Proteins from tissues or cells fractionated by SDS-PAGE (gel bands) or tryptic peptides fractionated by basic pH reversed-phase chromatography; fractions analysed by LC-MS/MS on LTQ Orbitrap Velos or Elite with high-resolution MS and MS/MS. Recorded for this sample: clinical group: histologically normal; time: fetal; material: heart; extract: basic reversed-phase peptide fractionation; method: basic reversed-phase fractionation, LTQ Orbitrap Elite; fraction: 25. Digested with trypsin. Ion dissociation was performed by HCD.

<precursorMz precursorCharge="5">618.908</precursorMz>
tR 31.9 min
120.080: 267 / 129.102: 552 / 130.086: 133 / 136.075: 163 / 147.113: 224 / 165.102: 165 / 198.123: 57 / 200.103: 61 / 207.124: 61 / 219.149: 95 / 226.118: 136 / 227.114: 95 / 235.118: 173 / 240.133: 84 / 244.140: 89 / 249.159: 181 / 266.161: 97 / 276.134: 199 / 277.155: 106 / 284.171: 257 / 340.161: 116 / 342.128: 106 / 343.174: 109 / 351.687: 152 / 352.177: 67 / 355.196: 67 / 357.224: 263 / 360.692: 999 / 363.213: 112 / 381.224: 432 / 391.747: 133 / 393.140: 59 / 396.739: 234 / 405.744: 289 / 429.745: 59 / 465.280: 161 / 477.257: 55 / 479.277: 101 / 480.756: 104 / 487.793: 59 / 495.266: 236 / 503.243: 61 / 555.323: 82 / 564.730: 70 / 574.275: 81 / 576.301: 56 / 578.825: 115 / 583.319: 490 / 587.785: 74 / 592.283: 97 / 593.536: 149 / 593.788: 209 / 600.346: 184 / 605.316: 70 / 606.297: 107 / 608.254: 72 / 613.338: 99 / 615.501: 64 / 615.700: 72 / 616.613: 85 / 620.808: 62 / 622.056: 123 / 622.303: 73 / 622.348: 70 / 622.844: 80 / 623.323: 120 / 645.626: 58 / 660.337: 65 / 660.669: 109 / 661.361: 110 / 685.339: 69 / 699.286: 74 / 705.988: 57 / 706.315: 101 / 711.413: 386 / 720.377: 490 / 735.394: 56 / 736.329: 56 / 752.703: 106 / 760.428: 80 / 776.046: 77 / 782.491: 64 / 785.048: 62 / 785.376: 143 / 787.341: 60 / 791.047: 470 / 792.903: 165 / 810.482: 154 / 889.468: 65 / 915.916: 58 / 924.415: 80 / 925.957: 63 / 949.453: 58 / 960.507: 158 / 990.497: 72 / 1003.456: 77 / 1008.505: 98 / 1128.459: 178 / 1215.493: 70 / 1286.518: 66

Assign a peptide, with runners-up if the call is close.
* SRIPEKVFQASPEDHEKYGGDPQNPHK [0.99]

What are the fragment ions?
360.692: y_6^2, 129.102: y_1-H2O, 583.319: b_5, 720.377: y_6, 791.047: b_21^3, 381.224: y_3, 711.413: b_6, 405.744: b_7^2, 120.080: Imm-F, 357.224: b_3, 284.171: y_2, 495.266: y_4, 396.739: b_7-H2O^2, 147.113: y_1, 276.134: int(FQ), 235.118: int(PH), 792.903: b_14^2, 136.075: Imm-Y, 810.482: b_7, 226.118: int(PQ), 130.086: y_1-NH3, 623.323: y_5, 340.161: int(PQN), 578.825: b_10^2, 363.213: y_3-H2O, 660.669: b_17^3 13C, 606.297: y_5-NH3, 342.128: int(PED), 752.703: b_20^3, 479.277: b_8^2, 613.338: b_11-H2O^2, 266.161: y_2-H2O, 227.114: b_2-NH3, 244.140: b_2, 616.613: y_16^3, 555.323: a_5, 574.275: int(PQNPH), 622.844: b_11^2 13C, 924.415: y_16^2, 1003.456: y_18^2, 615.700: prec-NH3^5 13C, 622.348: b_11^2, 352.177: y_6-NH3^2, 355.196: int(PEK), 660.337: b_17^3, 615.501: prec-NH3^5, 782.491: a_7, 925.957: b_16^2, 620.808: y_11^2, 207.124: int(PH-CO), 200.103: int(QA), 393.140: int(YGGD), 949.453: y_9, 645.626: y_17^3, 198.123: int(PQ-CO), 735.394: b_13^2, 736.329: int(PEDHEK), 477.257: y_4-H2O